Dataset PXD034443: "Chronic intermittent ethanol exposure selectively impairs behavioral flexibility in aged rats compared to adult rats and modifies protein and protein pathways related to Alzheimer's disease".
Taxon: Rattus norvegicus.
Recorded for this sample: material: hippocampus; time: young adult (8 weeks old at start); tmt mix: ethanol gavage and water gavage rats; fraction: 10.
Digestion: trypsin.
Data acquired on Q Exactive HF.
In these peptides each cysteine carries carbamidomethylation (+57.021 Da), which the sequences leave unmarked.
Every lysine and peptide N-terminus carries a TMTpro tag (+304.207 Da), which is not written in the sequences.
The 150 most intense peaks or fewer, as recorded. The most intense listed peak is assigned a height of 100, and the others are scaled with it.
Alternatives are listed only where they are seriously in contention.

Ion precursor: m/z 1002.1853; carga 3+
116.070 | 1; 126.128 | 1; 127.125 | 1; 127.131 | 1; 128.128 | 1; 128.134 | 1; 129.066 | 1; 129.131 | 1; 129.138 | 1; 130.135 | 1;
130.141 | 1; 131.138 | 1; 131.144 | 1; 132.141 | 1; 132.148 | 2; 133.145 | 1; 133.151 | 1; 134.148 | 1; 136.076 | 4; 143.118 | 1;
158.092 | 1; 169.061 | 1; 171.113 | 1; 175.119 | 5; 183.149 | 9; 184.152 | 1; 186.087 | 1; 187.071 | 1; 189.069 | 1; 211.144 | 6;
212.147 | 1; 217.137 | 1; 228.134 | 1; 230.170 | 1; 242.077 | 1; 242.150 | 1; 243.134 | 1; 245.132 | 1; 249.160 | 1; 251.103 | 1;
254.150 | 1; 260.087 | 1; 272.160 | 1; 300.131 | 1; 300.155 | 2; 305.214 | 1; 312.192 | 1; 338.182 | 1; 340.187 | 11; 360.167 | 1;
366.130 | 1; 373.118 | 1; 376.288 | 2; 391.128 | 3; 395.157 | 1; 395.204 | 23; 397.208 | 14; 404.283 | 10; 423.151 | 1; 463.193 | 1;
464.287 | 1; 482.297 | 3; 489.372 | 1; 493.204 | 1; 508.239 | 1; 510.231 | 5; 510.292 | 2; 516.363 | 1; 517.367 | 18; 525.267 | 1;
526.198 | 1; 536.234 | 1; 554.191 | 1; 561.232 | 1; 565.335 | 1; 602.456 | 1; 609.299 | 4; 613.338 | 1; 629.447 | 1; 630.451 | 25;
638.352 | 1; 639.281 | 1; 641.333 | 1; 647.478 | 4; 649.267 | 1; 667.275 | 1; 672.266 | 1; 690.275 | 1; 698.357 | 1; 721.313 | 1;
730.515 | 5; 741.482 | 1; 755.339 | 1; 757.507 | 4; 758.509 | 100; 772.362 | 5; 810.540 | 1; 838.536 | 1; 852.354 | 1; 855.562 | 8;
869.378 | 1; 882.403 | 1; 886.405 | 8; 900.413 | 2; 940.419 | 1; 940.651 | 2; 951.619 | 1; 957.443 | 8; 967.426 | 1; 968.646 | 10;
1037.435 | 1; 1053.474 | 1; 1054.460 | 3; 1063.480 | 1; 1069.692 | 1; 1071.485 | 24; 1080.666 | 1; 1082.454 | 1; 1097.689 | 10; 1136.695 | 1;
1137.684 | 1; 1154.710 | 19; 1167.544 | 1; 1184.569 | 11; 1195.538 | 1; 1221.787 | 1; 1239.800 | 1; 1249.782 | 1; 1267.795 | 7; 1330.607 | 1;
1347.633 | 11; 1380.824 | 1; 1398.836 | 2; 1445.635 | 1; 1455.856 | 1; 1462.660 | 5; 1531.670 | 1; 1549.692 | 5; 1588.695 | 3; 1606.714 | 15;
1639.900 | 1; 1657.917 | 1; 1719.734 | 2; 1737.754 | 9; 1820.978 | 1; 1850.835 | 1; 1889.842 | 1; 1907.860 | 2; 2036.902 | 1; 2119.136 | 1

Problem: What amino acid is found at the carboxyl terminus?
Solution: Arginine (R).

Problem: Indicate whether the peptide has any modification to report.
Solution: No.

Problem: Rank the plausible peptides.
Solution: VILQPLEGIMGSDYINANYVDGYR
Confidence: very high

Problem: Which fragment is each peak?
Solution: 126.128 reporter ion, 127.125 reporter ion, 127.131 reporter ion, 128.128 reporter ion, 128.134 reporter ion, 129.131 reporter ion, 129.138 reporter ion, 130.135 reporter ion, 130.141 reporter ion, 131.138 reporter ion, 131.144 reporter ion, 132.141 reporter ion, 132.148 reporter ion, 133.145 reporter ion, 133.151 reporter ion, 134.148 reporter ion, 136.076 immonium Y, 143.118 internal GI-CO, 158.092 y1-NH3, 169.061 internal EG-H2O, 171.113 internal GI, 175.119 y1, 183.149 internal PL-CO, 184.152 internal PL-CO isotope, 186.087 internal NA, 187.071 internal EG, 189.069 internal MG, 211.144 internal PL, 212.147 internal PL isotope, 217.137 internal IM-CO, 228.134 internal IN, 242.077 internal GSD-H2O, 242.150 internal LQ, 243.134 internal LE, 245.132 internal IM, 260.087 internal GSD, 300.131 internal NAN, 300.155 internal LEG, 305.214 whole tag, 338.182 y2, 340.187 internal PLE, 366.130 internal SDY, 376.288 a1, 391.128 internal MGSD, 395.204 y3, 397.208 internal PLEG, 404.283 b1, 423.151 internal GSDY, 463.193 internal NANY, 489.372 a2, 493.204 y4-NH3, 510.231 y4, 510.292 internal PLEGI, 517.367 b2, 602.456 a3, 609.299 y5, 630.451 b3, 641.333 internal PLEGIM, 730.515 a4, 741.482 b4-NH3, 755.339 y6-NH3, 758.509 b4, 772.362 y6, 838.536 b5-NH3, 855.562 b5, 869.378 y15++, 886.405 y7, 940.419 y8-NH3, 940.651 a6, 951.619 b6-NH3, 957.443 y8, 968.646 b6, 1053.474 y9-H2O, 1054.460 y9-NH3, 1069.692 a7, 1071.485 y9, 1080.666 b7-NH3, 1097.689 b7, 1136.695 b8-H2O, 1137.684 b8-NH3, 1154.710 b8, 1167.544 y10-NH3, 1184.569 y10, 1239.800 a9, 1249.782 b9-H2O, 1267.795 b9, 1330.607 y11-NH3, 1347.633 y11, 1380.824 b10-H2O, 1398.836 b10, 1445.635 y12-NH3, 1455.856 b11, 1462.660 y12, 1531.670 y13-H2O, 1549.692 y13, 1588.695 y14-H2O, 1606.714 y14, 1639.900 b13-H2O, 1657.917 b13, 1719.734 y15-H2O, 1737.754 y15, 1820.978 b14, 1850.835 y16, 1889.842 y17-H2O, 1907.860 y17, 2036.902 y18, 2119.136 b17

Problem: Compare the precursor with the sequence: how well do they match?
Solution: Taking 1002.1852 as the calculated m/z, the error equals +0.1 ppm.